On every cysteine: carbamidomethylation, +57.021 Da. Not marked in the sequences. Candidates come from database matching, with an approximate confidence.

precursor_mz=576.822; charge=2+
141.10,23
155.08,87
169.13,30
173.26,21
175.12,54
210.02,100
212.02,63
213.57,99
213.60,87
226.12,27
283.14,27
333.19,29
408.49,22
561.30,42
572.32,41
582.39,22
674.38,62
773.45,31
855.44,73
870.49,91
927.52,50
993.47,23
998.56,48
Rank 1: GPAGPVLVEASR, very high, 99%
Modified residues: none; Theoretical neutral mass: 1151.6299 Da; Intensity explained: 48%; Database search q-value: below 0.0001; Order not shown by the fragments: G1-P2, V8-E9, A10-S11
Assigned peaks:
155.08: b2
175.12: y1
226.12: b3
283.14: b4
333.19: y3
561.30: y5
674.38: y6
773.45: y7
870.49: y8
927.52: y9
998.56: y10

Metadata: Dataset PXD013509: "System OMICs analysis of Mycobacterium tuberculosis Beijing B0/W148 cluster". Source organism: Mycobacterium tuberculosis. Sample conditions: material: cells; medium: Middlebrook 7H9 with OADC; extract: whole-cell lysate, in-gel trypsin digest. Cleaved with trypsin. Recorded on Q Exactive.